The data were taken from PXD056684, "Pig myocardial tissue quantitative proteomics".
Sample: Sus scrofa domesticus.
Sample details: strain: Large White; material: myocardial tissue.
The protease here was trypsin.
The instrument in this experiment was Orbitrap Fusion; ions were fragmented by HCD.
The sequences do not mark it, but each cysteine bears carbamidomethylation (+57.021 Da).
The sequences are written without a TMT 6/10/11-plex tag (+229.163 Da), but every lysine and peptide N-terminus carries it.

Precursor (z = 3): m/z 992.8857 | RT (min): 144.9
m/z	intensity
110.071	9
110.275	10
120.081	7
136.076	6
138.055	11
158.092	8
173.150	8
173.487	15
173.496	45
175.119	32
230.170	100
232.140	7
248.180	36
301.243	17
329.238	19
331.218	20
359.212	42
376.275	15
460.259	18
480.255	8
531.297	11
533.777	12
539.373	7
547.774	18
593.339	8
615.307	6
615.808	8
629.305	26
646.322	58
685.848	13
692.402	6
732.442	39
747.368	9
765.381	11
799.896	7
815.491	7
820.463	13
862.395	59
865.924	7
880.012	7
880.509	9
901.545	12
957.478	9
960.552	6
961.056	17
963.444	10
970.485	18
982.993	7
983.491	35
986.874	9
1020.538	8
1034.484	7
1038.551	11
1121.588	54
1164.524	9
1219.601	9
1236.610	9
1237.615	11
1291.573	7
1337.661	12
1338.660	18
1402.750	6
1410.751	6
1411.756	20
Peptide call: KQADLEKEELAEELASSVSGR
Certainty: 0.90
Calculated monoisotopic mass: 2975.6384 Da; Matched intensity: 18%; Bond coverage: 5 of 20; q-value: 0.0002
Peak identities: {"y1-NH3+": 158.092, "y1+": 175.119, "tag ion": 230.170, "y2+": 232.140, "b8++": 815.491, "b9++": 880.012, "b9++ iso1": 880.509, "b4+": 901.545, "p-H2O+++": 986.874, "y17++": 1038.551}
Further peaks fit a co-eluting peptide: ETADTDTAEQVIASFR/2 at m/z 992.00, with b2+ 460.259, y4+ 480.255, b3+ 531.297, y5+ 593.339, b4+ 646.322, y6+ 692.402, b5+ 747.368, y7+ 820.463, b6+ 862.395, b7+ 963.444, y9+ 1020.538, b8+ 1034.484, y10+ 1121.588, b10+ 1291.573, y12+ 1337.661